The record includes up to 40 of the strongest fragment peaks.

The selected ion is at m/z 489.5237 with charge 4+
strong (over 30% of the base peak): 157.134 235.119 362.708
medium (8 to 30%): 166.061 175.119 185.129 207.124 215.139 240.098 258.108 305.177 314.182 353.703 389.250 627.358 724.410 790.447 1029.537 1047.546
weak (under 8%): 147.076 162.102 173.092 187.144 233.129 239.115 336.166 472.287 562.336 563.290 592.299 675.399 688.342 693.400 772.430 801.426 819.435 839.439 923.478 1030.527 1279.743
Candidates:
1. ALEQPHTLLLDPHTTLR (confidence 90%)
Error: +1.1 ppm
Cleavages seen: 7 of 16
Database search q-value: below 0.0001
Source protein: Uncharacterized protein (LtaPh_3120300, A0A640KQ07)
Residues: 25-41
Species: Leishmania tarentolae
Neutral mass: 1954.066 Da
Order not shown by the fragments: A1-L2, E3-H6, T7-L10, H13-T14, T15-L16
Interpreted peaks: a2 = 157.134 | y1 = 175.119 | b2 = 185.129 | TL-CO internal = 187.144 | PH-CO internal = 207.124 | TL internal = 215.139 | PH internal = 235.119 | HT internal = 239.115 | EQ-H2O internal = 240.098 | EQ internal = 258.108 | y5-H2O++ = 305.177 | y5++ = 314.182 | PHT internal = 336.166 | y6-H2O++ = 353.703 | y6++ = 362.708 | y3 = 389.250 | y4-H2O = 472.287 | PHTLL internal = 562.336 | y5 = 627.358 | y6 = 724.410 | y7 = 839.439 | y11 = 1279.743

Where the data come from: Species in the dataset: Leishmania tarentolae and Trypanosoma cruzi cruzi. Protease for the digest: trypsin. MS/MS on Q Exactive, fragmentation by HCD.